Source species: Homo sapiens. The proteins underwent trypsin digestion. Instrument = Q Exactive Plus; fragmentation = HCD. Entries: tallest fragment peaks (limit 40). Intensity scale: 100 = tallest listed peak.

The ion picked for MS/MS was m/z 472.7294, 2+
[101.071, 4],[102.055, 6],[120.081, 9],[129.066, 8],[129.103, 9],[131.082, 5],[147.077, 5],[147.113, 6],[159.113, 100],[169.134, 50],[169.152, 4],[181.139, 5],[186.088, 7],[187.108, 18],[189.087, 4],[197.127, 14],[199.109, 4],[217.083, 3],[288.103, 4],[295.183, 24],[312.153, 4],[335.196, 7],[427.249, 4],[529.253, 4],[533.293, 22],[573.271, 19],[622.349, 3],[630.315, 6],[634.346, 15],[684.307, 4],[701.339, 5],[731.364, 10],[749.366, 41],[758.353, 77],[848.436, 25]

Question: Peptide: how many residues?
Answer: The peptide is 8 residues long.

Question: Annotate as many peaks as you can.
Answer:
181.14 y1
295.18 y2
573.27 y4
701.34 y5
758.35 y6
187.11 b2
684.31 y5-NH3
159.11 a2
186.09 internal-GQ
101.07 immonium Q

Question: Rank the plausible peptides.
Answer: SVGQYDNR[+6.0201]
Chance of being right: 99%

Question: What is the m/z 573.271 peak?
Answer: At m/z 573.271: y4, corresponding to the last 4 residues (YDNR), charge 1+.

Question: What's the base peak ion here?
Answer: That's a2 at m/z 159.113, in other words the first 2 residues (SV), charge 1+, minus CO.